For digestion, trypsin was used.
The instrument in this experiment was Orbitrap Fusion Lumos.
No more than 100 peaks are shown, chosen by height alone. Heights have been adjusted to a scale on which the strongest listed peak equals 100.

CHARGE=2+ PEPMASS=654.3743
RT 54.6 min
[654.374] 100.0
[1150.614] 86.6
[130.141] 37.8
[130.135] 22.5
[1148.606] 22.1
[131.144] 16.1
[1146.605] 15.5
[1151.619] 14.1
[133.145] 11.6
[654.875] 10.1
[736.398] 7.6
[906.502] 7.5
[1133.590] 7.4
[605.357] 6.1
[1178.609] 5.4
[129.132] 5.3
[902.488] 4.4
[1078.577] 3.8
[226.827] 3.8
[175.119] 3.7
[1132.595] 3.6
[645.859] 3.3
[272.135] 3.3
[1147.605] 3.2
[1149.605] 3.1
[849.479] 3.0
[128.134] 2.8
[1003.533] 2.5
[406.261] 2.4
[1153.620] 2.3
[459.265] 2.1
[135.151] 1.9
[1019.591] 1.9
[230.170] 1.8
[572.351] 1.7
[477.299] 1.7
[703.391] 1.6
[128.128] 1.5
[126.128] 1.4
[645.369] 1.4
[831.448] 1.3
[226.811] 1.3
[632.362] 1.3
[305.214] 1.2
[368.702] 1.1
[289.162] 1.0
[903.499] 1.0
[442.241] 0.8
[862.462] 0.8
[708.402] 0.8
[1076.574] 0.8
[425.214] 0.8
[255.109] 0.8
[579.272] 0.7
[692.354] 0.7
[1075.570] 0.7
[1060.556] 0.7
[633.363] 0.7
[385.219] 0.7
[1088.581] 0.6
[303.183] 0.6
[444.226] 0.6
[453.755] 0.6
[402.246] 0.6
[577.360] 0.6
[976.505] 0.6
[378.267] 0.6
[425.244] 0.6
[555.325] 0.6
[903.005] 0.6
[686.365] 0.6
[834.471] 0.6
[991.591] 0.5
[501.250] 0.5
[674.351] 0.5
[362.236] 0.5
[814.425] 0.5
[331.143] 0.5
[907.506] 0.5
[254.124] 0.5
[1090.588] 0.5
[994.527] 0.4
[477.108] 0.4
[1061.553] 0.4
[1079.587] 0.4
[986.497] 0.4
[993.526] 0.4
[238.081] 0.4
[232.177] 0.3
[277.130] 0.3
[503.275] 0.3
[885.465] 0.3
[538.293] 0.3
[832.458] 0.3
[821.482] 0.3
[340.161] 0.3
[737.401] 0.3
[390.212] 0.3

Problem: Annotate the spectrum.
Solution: y1 +R (175.12); y2 +N (289.16); y3 +I (402.25); y4 +G (459.27); y5 +L (572.35); y6 +M (703.39); y7 +Q (831.45); y8 +A (902.49); b1 +[TMTpro]-T (406.26); b2 +A (477.30); b3 +Q (605.36); b4 +M (736.40); b5 +L (849.48); b6 +G (906.50); b7 +I (1019.59); y2-NH3 (272.14); y3-NH3 (385.22); y4-NH3 (442.24); y5-NH3 (555.33); y6-NH3 (686.37); y7-NH3 (814.43); y8-NH3 (885.47); a1 (378.27); a3 (577.36); a4 (708.40); a5 (821.48); a7 (991.59); parent-H2O++ (645.37); parent-NH3++ (645.86); parent++ (654.37); int AQM (331.14); int AQML (444.23); whole tag (305.21); reporter ion (126.13); reporter ion (128.13); reporter ion (128.13); reporter ion (129.13); reporter ion (130.14); reporter ion (130.14); reporter ion (131.14); reporter ion (133.15); reporter ion (135.15); parent++ iso1 (654.88); b4 iso1 (737.40); y7 iso1 (832.46); y8 iso1 (903.50); b6 iso1 (907.51)

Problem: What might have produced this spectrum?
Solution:
* [TMTpro]-TAQMLGINR, 0.99

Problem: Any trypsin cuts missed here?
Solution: No.